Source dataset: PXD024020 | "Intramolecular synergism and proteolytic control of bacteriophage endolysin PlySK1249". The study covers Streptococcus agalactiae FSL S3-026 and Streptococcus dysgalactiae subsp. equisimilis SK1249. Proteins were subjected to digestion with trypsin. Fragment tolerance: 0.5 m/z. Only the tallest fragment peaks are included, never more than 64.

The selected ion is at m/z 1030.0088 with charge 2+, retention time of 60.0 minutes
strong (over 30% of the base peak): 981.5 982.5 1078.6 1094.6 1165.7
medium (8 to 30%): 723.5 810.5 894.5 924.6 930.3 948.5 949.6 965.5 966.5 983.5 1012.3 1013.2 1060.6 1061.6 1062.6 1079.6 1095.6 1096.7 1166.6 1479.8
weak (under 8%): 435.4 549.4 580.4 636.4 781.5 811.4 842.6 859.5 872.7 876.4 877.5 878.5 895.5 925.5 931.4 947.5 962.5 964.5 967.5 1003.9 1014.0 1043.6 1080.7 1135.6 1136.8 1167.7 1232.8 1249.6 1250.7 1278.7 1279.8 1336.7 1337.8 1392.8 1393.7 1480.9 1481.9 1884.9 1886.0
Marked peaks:
y3 435.4
y4 549.4
y5 636.4
y6 723.5
y7 810.5
y8 924.6
y9 981.5
y10 1094.6
y11 1165.7
y12 1278.7
y13 1392.8
y14 1479.8
y16^2 872.7
y17^2 930.3
b5 580.4
b7 781.5
b8 894.5
b9 965.5
b10 1078.6
b11 1135.6
b12 1249.6
b13 1336.7
b18 1884.9
y9-NH3 964.5
b8-H2O 876.4
b8-NH3 877.5
b9-H2O 947.5
b9-NH3 948.5
b10-H2O 1060.6
b10-NH3 1061.6
y7 isotope 811.4
b8 isotope 895.5
y8 isotope 925.5
b9 isotope 966.5
y9 isotope 982.5
b10-NH3 isotope 1062.6
b10 isotope 1079.6
y10 isotope 1095.6
b11 isotope 1136.8
y11 isotope 1166.6
b12 isotope 1250.7
y12 isotope 1279.8
b13 isotope 1337.8
y13 isotope 1393.7
y14 isotope 1480.9
b18 isotope 1886.0
Proposed peptide: VTDTYSNLAIGNSSSNFLR, high, 99%
Molecular formula: C88H139N25O32; Explained intensity: 82%; Bond coverage: 15 of 18; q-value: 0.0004; Neutral mass: 2058.003 Da; Order taken from the database: V1-T2, T4-Y5, F17-L18